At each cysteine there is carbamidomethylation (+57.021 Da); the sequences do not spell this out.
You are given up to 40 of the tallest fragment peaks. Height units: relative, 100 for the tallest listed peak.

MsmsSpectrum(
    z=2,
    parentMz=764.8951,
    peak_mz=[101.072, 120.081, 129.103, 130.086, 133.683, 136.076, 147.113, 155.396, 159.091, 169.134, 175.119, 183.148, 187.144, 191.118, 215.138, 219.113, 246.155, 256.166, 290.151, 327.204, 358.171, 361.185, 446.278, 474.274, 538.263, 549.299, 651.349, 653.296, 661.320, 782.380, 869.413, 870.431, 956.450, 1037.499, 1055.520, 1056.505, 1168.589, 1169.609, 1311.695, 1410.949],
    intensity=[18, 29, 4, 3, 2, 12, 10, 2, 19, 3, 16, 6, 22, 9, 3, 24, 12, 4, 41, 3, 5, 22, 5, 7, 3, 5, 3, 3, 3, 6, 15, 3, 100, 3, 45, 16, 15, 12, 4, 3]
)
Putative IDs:
1. AFAALVSSMLYEAR	very high, 99%
Modified residues: none
Formula: C69H109N17O20S
Backbone bonds with an ion: 11 of 13
Protein match: Proteasome subunit beta type-3 (PSB3, Q9NDA1)
Location: 86-99
Organism: Trypanosoma brucei
Measured neutral mass: 1527.776 Da
Residues the ladder does not order: A1-F2, Y11-E12
Ion assignments: 120.081 is immonium F | 136.076 is immonium Y | 175.119 is y1 | 191.118 is a2 | 219.113 is b2 | 246.155 is y2 | 256.166 is AAL internal | 290.151 is b3 | 358.171 is y3-17 | 361.185 is b4 | 446.278 is a5 | 474.274 is b5 | 538.263 is y4 | 651.349 is y5 | 782.380 is y6 | 869.413 is y7 | 956.450 is y8 | 1037.499 is y9-18 | 1055.520 is y9 | 1168.589 is y10

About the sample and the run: Taxon: Trypanosoma brucei. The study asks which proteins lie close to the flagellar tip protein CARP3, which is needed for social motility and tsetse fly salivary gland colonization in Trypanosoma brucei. Sample conditions: material: cells; time: bloodstream form. The digesting enzyme was trypsin. Instrument of acquisition: Q Exactive. Fragment m/z values are singly charged equivalents where a charge could be assigned, and as recorded otherwise.